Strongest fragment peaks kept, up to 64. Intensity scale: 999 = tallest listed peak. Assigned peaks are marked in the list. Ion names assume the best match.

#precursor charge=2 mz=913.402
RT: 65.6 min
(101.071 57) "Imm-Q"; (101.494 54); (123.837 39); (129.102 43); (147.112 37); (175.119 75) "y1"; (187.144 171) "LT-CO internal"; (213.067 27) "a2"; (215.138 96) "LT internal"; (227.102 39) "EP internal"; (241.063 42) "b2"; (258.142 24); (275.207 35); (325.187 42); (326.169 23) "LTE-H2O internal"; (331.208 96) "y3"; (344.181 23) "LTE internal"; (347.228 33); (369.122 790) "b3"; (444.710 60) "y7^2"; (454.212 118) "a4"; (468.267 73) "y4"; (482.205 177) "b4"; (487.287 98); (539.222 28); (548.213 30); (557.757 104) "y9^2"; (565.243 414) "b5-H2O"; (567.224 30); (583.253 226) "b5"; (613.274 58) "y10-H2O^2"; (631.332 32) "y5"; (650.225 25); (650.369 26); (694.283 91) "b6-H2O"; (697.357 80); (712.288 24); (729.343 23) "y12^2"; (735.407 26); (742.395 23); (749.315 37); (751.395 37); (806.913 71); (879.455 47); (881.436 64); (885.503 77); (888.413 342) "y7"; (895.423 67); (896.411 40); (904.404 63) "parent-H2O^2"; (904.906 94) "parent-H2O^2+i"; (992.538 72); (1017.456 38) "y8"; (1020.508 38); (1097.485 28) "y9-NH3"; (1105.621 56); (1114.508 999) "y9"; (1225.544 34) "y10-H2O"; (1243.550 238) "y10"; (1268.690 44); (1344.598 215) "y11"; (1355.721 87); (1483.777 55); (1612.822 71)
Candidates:
#1 C[Pyro-carbamidomethyl]PQLTEPEPC[Carbamidomethyl]YHGVR | more likely than not, 75%
Measured neutral mass: 1824.789 Da

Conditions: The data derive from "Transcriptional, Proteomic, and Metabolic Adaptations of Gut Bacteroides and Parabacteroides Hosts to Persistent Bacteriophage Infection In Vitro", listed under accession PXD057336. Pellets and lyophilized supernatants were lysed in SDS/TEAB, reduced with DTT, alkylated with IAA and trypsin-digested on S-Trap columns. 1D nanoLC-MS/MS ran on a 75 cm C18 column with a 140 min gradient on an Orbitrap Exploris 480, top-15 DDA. Enzymatic digestion was performed using trypsin. The spectra come from Orbitrap Exploris 480, and fragmentation was by HCD.